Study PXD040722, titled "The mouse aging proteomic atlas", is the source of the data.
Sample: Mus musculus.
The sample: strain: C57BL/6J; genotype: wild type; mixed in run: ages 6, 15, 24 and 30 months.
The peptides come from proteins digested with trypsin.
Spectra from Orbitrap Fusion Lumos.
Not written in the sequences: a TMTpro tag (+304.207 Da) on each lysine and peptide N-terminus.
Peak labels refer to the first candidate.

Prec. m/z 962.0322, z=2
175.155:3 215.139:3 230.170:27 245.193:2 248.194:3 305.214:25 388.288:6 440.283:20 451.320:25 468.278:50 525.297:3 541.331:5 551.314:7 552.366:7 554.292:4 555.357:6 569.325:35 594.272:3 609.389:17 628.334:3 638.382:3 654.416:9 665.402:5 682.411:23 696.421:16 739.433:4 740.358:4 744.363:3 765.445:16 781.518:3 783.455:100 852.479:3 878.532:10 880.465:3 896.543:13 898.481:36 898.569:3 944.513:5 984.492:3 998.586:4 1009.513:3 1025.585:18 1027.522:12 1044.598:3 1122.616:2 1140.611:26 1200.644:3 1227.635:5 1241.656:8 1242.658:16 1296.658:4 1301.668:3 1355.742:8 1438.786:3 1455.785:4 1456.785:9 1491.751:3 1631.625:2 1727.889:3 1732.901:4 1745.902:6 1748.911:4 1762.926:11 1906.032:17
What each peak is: 451.320 (y1), 552.366 (y2), 609.389 (y3), 696.421 (y4), 898.481 (y6), 1027.522 (y7), 1241.656 (y9), 1455.785 (y11), 468.278 (b1), 569.325 (b2), 682.411 (b3), 783.455 (b4), 896.543 (b5), 1025.585 (b6), 1140.611 (b7), 1227.635 (b8), 880.465 (y6-18), 1009.513 (y7-18), 551.314 (b2-18), 765.445 (b4-18), 878.532 (b5-18), 1296.658 (b9-18), 440.283 (a1), 541.331 (a2), 654.416 (a3), 215.139 (TL internal), 305.214 (cleaved tag)
Sequences that fit:
#1 YTLTLEN[+0.9840]SSGTK (prob. 0.80)
Precursor neutral mass: 1922.050 Da